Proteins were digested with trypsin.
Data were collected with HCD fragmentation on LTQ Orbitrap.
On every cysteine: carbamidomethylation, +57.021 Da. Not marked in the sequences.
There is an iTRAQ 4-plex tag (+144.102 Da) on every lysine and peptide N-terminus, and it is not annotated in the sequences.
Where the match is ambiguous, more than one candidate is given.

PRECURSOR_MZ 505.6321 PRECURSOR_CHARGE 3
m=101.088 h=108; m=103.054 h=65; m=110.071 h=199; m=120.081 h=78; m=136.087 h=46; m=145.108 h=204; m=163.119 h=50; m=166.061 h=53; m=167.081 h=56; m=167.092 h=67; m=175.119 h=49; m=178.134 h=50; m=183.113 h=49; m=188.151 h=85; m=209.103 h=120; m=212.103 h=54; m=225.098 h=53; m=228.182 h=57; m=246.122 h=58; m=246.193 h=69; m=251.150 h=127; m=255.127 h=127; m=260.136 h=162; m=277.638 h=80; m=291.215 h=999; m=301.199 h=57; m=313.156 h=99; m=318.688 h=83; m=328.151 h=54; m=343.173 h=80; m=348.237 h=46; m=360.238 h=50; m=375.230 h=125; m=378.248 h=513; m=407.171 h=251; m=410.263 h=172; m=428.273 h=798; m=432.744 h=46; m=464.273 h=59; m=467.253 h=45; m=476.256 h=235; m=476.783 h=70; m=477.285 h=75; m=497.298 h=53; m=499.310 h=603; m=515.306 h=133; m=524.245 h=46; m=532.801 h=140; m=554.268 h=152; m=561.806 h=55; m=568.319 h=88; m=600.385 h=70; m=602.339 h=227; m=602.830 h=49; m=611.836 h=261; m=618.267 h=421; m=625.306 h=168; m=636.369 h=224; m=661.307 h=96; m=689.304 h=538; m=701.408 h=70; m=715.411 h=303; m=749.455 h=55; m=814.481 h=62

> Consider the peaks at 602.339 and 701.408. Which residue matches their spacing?
The separation is 99.069, consistent with valine (V) at residue mass 99.068.

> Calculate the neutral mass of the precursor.
M = (m/z − 1.00728) × 3 = 1513.874 Da.

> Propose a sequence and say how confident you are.
ITLQDVVSHSK
Est. probability: 99%

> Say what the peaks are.
110.071 is immonium H, 145.108 is whole tag, 291.215 is y1, 360.238 is y2-H2O, 378.248 is y2, 497.298 is y3-H2O, 515.306 is y3, 600.385 is b4, 602.339 is y4, 701.408 is y5, 715.411 is b5, 814.481 is b6

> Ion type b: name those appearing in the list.
b4, b5 and b6.

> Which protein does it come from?
Ras GTPase-activating-like protein IQGAP1 (IQGAP1, P46940), residues 925 to 935.

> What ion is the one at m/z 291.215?
m/z 291.215 is assigned as y1, that is, the last residue (K), charge 1+.